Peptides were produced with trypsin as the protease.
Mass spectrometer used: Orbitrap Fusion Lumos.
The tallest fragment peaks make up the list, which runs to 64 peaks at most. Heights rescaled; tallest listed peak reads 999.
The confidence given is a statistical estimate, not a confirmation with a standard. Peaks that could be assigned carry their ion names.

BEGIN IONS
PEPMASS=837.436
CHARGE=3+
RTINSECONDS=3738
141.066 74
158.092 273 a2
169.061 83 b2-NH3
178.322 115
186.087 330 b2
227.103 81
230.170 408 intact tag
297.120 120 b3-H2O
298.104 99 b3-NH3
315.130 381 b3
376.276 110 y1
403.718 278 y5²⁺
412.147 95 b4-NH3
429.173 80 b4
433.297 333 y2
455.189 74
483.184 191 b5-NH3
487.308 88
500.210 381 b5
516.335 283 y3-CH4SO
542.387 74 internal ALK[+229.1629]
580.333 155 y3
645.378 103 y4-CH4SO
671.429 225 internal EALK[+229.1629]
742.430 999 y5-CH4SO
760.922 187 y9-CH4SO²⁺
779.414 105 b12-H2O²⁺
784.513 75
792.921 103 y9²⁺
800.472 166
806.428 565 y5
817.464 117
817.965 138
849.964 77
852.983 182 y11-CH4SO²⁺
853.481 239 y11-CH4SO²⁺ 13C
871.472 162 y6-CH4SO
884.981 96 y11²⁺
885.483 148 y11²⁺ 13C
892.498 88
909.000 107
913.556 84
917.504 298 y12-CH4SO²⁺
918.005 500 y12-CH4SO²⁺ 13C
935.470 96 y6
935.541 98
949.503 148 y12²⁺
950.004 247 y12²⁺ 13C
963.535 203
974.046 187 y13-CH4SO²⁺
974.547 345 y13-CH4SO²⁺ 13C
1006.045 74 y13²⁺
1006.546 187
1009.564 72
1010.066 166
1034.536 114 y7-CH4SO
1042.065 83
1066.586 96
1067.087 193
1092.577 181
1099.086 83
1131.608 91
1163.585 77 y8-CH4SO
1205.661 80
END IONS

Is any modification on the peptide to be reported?
Yes: a TMT 6/10/11-plex tag on K10, oxidation on M16 and a TMT 6/10/11-plex tag on K18.

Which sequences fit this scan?
1. NAENAIEALK[+229.1629]EYEPEM[+15.9949]GK[+229.1629] 0.99